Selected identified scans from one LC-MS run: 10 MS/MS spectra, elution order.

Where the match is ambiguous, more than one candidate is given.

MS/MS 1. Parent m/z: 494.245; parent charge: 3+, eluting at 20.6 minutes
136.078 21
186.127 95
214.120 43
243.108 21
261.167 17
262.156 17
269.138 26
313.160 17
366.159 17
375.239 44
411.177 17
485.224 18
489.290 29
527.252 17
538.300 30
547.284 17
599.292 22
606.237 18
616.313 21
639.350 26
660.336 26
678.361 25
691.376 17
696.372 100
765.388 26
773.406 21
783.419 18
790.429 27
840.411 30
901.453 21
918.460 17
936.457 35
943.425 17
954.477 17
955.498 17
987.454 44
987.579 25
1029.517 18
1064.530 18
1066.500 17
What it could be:
1) NVANGANGSGTYISR	confident
Formula: C60H97N21O23 | Calculated monoisotopic mass: 1479.7066 Da | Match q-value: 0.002 | Residues whose order the peaks leave open: N1-V2, A3-A6, S14-R15
What each peak is: {"Y immonium": 136.078, "a2": 186.127, "b2": 214.120, "int ANG": 243.108, "y2": 262.156, "y3": 375.239, "b6": 527.252, "y4": 538.300, "y5": 639.350, "y6-18": 678.361, "y6": 696.372, "y7-18": 765.388, "y7": 783.419, "y8": 840.411, "y9-18": 936.457, "b11": 943.425, "y9": 954.477, "y11-18": 1064.530}

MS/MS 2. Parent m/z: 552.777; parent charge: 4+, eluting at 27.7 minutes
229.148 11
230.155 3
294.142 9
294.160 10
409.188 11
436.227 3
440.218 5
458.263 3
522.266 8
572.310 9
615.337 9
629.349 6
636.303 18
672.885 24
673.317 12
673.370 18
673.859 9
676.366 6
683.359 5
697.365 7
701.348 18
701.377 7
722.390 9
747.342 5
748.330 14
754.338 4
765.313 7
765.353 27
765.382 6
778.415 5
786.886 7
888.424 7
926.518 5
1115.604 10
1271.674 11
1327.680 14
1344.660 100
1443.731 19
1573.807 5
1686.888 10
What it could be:
1) FRDQTTRPINDVENLDM(+15.99)K	probable
Formula: C92H150N28O33S | Calculated monoisotopic mass: 2207.0641 Da | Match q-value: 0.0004 | Residues whose order the peaks leave open: F1-I9, M17-K18
What each peak is: {"y2-64": 230.155, "y2": 294.142, "y3": 409.188, "int PIND": 440.218, "y4-64": 458.263, "y4": 522.266, "y5-64": 572.310, "b10^2": 615.337, "y5": 636.303, "y6-64": 701.348, "b12^2": 722.390, "y6-18": 747.342, "y6-17": 748.330, "y6": 765.353, "b13-17^2": 778.415, "b13^2": 786.886, "b7-17": 888.424, "b9": 1115.604, "b11-17": 1327.680, "b11": 1344.660, "b12": 1443.731, "b14": 1686.888}

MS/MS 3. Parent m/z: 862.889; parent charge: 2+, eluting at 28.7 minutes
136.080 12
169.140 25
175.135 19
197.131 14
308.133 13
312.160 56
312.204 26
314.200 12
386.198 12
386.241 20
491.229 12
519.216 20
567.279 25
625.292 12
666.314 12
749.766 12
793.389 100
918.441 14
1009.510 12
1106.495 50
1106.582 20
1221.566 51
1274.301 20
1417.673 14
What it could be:
1) SGYPVDPTDPEYEQK	probable
Formula: C76H109N17O29 | Calculated monoisotopic mass: 1723.7577 Da | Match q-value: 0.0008 | Residues whose order the peaks leave open: S1-Y3, P4-V5, P7-D9, P10-E11, Y12-K15
What each peak is: {"Y immonium": 136.080, "int PV-28": 169.140, "int PV": 197.131, "b3": 308.133, "int PVD": 312.160, "y3-18": 386.198, "int PEYE": 519.216, "y4": 567.279, "int PVDPTD": 625.292, "y6": 793.389, "y9": 1106.495, "y10": 1221.566, "y12": 1417.673}

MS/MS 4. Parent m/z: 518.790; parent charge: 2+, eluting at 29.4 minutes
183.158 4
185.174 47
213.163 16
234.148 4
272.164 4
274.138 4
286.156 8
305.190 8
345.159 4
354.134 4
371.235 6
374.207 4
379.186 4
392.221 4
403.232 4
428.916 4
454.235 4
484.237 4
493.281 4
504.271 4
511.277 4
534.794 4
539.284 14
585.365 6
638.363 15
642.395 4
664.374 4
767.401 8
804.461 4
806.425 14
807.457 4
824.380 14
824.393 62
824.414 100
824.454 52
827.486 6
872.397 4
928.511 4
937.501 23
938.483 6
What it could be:
1) VIGEVFSASK	confident
Formula: C47H77N11O15 | Calculated monoisotopic mass: 1035.5601 Da | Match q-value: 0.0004 | Residues whose order the peaks leave open: S9-K10
What each peak is: {"a2": 185.174, "b2": 213.163, "y2": 234.148, "y3": 305.190, "y4-18": 374.207, "y4": 392.221, "y5": 539.284, "y6": 638.363, "y7": 767.401, "y8-18": 806.425, "y8": 824.414, "y9": 937.501}

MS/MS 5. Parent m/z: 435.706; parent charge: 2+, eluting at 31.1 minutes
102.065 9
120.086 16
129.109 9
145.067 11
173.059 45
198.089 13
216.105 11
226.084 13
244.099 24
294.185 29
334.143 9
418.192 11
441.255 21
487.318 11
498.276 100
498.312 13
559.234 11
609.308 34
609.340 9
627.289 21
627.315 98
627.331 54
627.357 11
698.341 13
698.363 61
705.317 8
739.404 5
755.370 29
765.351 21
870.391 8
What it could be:
1) DGAEGFFK	confident
Formula: C40H55N9O13 | Calculated monoisotopic mass: 869.3919 Da | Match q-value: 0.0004 | Residues whose order the peaks leave open: F7-K8
What each peak is: {"a2": 145.067, "b2": 173.059, "a3": 216.105, "b3-18": 226.084, "b3": 244.099, "y2": 294.185, "int EGF": 334.143, "y3": 441.255, "y4": 498.276, "b6-18": 559.234, "y5-18": 609.308, "y5": 627.315, "y6": 698.341, "y7": 755.370}

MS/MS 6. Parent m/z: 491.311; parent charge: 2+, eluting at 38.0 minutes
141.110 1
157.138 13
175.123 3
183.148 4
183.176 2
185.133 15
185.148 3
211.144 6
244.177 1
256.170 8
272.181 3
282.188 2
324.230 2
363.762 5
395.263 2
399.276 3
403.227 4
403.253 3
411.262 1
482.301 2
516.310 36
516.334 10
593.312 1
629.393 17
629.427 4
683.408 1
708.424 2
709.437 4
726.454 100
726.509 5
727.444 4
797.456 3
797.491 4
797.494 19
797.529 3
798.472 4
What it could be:
1) ALAPILIDR	confident
Formula: C45H80N12O12 | Calculated monoisotopic mass: 980.6019 Da | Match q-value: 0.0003 | Residues whose order the peaks leave open: A1-L2, I7-D8
What each peak is: {"a2": 157.138, "y1": 175.123, "int PI-28": 183.148, "b2": 185.133, "int PI": 211.144, "b3": 256.170, "int LAP": 282.188, "int PIL": 324.230, "int LAPI": 395.263, "y3": 403.227, "precursor-18^2": 482.301, "y4": 516.310, "y5": 629.393, "y6-18": 708.424, "y6-17": 709.437, "y6": 726.454, "y7": 797.491}

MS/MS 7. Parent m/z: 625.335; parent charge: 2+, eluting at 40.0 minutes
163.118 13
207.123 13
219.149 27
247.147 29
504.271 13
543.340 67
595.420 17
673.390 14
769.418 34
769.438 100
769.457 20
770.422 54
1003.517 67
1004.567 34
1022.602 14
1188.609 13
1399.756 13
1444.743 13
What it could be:
1) VFSFPEPTVAR	probable
Formula: C59H88N14O16 | Calculated monoisotopic mass: 1248.6503 Da | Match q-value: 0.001 | Residues whose order the peaks leave open: V1-F2, S3-F4, P5-E6, P7-R11
What each peak is: {"a2": 219.149, "b2": 247.147, "y5": 543.340, "y7": 769.418, "y9": 1003.517}

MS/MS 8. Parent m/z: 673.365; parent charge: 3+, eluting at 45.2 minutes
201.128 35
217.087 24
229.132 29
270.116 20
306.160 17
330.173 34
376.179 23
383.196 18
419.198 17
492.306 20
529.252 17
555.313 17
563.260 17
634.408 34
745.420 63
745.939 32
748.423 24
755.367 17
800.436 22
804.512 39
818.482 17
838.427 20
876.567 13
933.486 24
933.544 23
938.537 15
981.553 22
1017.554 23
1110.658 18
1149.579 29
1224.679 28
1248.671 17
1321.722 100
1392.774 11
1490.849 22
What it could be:
1) IDTAQPAPDYAAAVAFLRK	probable
Formula: C92H144N24O27 | Calculated monoisotopic mass: 2017.0633 Da | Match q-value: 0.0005 | Residues whose order the peaks leave open: I1-T3, A4-Q5, Y10-A12, A13-V14, A15-K19
What each peak is: {"a2": 201.128, "int DT": 217.087, "b3": 330.173, "b4-18": 383.196, "b5": 529.252, "y10^2": 555.313, "y5": 634.408, "y14^2": 745.420, "y15-18^2": 800.436, "y7": 804.512, "y11": 1224.679, "y12": 1321.722, "y13": 1392.774}

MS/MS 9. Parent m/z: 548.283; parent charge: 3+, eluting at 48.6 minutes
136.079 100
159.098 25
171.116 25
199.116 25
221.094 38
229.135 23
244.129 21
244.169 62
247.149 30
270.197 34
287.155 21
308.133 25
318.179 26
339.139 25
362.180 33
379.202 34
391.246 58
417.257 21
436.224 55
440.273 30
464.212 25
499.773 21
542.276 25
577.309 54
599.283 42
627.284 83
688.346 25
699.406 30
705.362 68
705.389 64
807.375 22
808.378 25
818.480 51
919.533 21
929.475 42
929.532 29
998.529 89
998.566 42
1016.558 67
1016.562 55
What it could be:
1) YGVSGYPTIQWFPK	confident
Formula: C81H111N17O20 | Calculated monoisotopic mass: 1641.8191 Da | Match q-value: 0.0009 | Residues whose order the peaks leave open: Y1-G2, V3-G5, P13-K14
What each peak is: {"a1": 136.079, "b2": 221.094, "int GVS": 244.129, "y2": 244.169, "int YPT": 362.180, "y3": 391.246, "a5": 436.224, "b5": 464.212, "y8-18^2": 499.773, "precursor-18^3": 542.276, "y4": 577.309, "a6": 599.283, "b6": 627.284, "y5-17": 688.346, "y5": 705.362, "b8-18": 807.375, "y6": 818.480, "y7": 919.533, "y8-18": 998.529, "y8": 1016.558}

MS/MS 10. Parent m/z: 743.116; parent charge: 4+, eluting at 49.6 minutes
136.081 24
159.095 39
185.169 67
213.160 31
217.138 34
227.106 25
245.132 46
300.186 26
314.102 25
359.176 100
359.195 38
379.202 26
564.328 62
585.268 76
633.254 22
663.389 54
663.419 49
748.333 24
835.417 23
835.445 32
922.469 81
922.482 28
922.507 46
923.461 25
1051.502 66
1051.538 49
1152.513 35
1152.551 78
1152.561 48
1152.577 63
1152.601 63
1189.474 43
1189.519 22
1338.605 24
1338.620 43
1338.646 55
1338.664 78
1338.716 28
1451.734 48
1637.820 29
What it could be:
1) LVPFNPEYQDESVLWTESGDVGKGFR	probable
Formula: C135H197N33O43 | Calculated monoisotopic mass: 2968.4243 Da | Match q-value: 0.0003 | Residues whose order the peaks leave open: L1-V2, P3-E11, S12-V13, G19-D20, G22-K23, G24-R26
What each peak is: {"W immonium": 159.095, "a2": 185.169, "b2": 213.160, "int SVL": 300.186, "int PFN": 359.176, "y3": 379.202, "y5": 564.328, "int PFNPE": 585.268, "int PEYQD": 633.254, "y6": 663.389, "int PFNPEY": 748.333, "y8": 835.445, "y9": 922.469, "y9 isotope": 923.461, "y10": 1051.502, "y11": 1152.561, "y12": 1338.646, "y13": 1451.734, "y15": 1637.820}

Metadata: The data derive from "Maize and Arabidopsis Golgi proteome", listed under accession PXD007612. The study covers Arabidopsis thaliana and Zea mays. Digest: trypsin. Data were collected on TripleTOF 5600.